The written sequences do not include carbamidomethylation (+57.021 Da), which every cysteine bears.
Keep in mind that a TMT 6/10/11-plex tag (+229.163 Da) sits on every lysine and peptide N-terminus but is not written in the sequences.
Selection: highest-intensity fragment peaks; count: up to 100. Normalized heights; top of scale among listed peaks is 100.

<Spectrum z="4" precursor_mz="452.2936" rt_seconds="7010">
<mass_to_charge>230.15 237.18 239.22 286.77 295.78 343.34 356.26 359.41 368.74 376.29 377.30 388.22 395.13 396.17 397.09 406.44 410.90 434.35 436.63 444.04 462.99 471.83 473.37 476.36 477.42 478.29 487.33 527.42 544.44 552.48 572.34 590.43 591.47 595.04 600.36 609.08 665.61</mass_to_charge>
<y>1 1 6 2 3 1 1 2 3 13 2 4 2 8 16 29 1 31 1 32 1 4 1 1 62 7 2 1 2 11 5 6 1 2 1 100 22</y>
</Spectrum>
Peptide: LLAHRPWLITK
Reliability: near certain
Mods: only the fixed ones | Elemental formula: C81[13C]8H146N20[15N]2O17 | Calculated mass: 1805.1445 Da | Precursor mass error: +0.4 ppm | Cleavages seen: 4 of 10 | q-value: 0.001
Marked peaks:
376.29 y1+ +K
477.42 y2+ +T
239.22 y2++
590.43 y3+ +I
295.78 y3++
552.48 b7++
609.08 b8++ +L
406.44 b8+++
665.61 b9++ +I
444.04 b9+++
377.30 y1+ 13C
478.29 y2+ 13C
591.47 y3+ 13C

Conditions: Organism of origin: Homo sapiens. Sample conditions: run type: fraction series; strain: Jurkat; material: cells; health: T-cell acute lymphoblastic leukemia cell line; time: 4 hours; tmt channels: vehicle (DMSO) x3, ALV1 1 µM, ALV2 1 µM; fraction: 24. The sample was digested using trypsin. Instrument and fragmentation method: Orbitrap Fusion Lumos, CID. Low-resolution MS/MS; allow 0.5 m/z on fragment masses.